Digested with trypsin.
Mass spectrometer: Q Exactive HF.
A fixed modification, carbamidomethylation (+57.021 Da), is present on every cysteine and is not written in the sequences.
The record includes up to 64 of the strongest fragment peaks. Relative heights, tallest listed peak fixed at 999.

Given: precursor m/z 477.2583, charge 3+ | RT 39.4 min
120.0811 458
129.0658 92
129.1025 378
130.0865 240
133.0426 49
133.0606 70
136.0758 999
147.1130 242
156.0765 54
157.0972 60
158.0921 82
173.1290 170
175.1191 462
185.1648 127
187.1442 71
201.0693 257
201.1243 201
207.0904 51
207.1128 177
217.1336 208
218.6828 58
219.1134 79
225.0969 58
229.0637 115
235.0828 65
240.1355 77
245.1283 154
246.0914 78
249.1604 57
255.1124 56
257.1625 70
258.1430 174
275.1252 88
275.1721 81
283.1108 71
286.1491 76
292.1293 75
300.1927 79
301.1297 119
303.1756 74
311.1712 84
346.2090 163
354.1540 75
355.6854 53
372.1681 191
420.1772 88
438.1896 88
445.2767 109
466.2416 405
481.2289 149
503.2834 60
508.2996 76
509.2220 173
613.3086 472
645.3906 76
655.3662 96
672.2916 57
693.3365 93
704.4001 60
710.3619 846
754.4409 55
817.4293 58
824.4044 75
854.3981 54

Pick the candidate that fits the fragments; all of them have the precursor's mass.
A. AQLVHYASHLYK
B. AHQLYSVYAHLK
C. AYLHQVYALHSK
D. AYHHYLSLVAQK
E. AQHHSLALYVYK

The peptide is AYHHYLSLVAQK (D). Matched b and y ions by option: 1 for A, 2 for B, 2 for C, 9 for D and 1 for E.

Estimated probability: 0.99
Explained peaks:
- 147.11: y1 +K
- 275.17: y2 +Q
- 346.21: y3 +A
- 445.28: y4 +V
- 645.39: y6 +SL
- 372.17: b3 +AYH
- 509.22: b4 +H
- 255.11: b4++
- 672.29: b5 +Y
- 129.10: y1-H2O
- 130.09: y1-NH3
- 257.16: y2-H2O
- 258.14: y2-NH3
- 354.15: b3-H2O
- 854.40: b7-H2O
- 207.11: a2
- 481.23: a4
- 300.19: SLV internal
- 438.19: YHH internal
- 136.08: immonium Y
Further peaks fit a co-eluting peptide: MNPFYQR/2 at m/z 478.23, with y1 175.12, b2 246.09, y2 303.18, y3 466.24, y4 613.31, y5 710.36, y6 824.40